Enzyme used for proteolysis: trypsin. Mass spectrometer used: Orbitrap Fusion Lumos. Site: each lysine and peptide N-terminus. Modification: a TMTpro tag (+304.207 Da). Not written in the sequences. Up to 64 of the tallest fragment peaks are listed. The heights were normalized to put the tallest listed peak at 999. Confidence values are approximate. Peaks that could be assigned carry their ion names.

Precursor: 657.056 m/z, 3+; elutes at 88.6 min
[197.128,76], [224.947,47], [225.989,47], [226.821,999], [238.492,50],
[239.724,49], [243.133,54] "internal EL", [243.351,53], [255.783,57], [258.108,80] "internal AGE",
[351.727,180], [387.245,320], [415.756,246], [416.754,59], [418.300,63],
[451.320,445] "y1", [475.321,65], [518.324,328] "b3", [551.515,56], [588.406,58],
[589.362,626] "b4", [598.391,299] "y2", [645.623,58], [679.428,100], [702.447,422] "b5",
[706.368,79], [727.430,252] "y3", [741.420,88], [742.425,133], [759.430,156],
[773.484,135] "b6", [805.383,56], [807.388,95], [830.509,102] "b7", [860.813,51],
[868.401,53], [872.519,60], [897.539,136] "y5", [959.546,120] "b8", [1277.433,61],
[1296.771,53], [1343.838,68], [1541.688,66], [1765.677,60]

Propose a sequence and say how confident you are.
1. AAAAIAGELGLEFK 99%

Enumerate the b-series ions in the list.
b3, b4, b5, b6, b7 and b8.